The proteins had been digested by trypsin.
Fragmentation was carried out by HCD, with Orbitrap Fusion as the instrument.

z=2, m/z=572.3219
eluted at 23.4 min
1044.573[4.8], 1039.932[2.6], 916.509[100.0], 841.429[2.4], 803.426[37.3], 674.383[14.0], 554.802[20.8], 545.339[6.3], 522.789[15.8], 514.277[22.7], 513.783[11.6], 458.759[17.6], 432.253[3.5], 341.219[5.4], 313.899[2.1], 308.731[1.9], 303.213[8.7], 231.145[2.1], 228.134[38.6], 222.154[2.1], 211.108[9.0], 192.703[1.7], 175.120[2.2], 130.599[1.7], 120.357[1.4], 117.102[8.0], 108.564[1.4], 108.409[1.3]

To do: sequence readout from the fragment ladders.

The precursor ion at m/z 572.3219 carries charge 2+, so its neutral mass is 1142.629 Da.

y series, read from the C-terminus, starting from water plus a proton (19.018):
y1 175.120: +156.102 = R
y2 303.213: +128.093 = K
y3 432.253: +129.040 = E
y4 545.339: +113.086 = L/I
y5 674.383: +129.044 = E
y6 803.426: +129.043 = E
y7 916.509: +113.083 = L/I
y8 1044.573: +128.064 = Q
Interval from the last y ion to the full peptide (MH+): 99.06 = V

The b-ion series, read from the N-terminus, with a start of 1.007 (one proton):
b2 228.134: +227.127 = perhaps A + R, or L/I + N, or Q + V (order unknown)
b3 341.219: +113.085 = L/I
b ion 841.429: +500.210 = a gap (residues unknown)
Gap from the last b ion to MH+ - H2O: 284.20 = perhaps K + R (order unknown)

matched_peptide = VQLEEIEKR; calculated_mass = 1142.630 Da. The mass differences alone cannot distinguish L from I.

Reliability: 0.99
Identified fragments: y1 = 175.12; y2 = 303.21; y3 = 432.25; y4 = 545.34; y5 = 674.38; y6 = 803.43; y7 = 916.51; y7++ = 458.76; y8 = 1044.57; y8++ = 522.79; b2 = 228.13; b3 = 341.22; b7 = 841.43; y8-H2O++ = 513.78; y8-NH3++ = 514.28; b2-NH3 = 211.11